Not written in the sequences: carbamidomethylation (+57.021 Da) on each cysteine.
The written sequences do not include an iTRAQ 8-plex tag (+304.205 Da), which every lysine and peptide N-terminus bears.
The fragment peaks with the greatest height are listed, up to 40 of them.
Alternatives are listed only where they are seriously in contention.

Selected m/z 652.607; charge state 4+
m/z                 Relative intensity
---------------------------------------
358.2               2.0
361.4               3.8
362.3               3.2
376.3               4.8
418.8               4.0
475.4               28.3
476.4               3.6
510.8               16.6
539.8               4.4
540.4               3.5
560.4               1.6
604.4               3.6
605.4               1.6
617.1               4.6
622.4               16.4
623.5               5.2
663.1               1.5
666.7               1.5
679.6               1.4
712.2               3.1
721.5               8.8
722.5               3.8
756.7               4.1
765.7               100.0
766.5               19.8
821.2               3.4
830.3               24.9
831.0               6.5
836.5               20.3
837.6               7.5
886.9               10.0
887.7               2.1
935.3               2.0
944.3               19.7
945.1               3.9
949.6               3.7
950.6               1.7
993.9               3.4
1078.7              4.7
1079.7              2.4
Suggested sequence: AVFVDLEPTVIDEIRNGPYR
P(correct): 0.99
Molecular formula: C111[13C]7H187N30[15N]O35 | Calculated monoisotopic mass: 2606.4011 Da | Share of listed intensity explained: 80% | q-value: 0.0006 | Protein: Tubulin alpha-4A chain (Tuba4a, Q5XIF6) | Measured neutral mass: 2606.399 Da | Order not shown by the fragments: P8-V10, I11-R20
Fragment matches:
765.7 → y13++
475.4 → b2
830.3 → y14++
836.5 → b5
944.3 → y16++
510.8 → y13+++
622.4 → b3
886.9 → y15++
721.5 → b4
837.6 → b5 M+1
623.5 → b3 M+1
376.3 → b1
1078.7 → b7
617.1 → y10++
722.5 → b4 M+1
949.6 → b6
604.4 → b3-H2O
476.4 → b2 M+1
1079.7 → b7 M+1
950.6 → b6 M+1
605.4 → b3-H2O M+1

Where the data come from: This sample is of Rattus rattus origin. Sample conditions: material: INS-1E insulinoma cells; strain: INS-1E. The peptides come from proteins digested with trypsin. Acquired on LTQ Orbitrap Velos with CID. Fragment masses are of low resolution, good to about 0.5 m/z.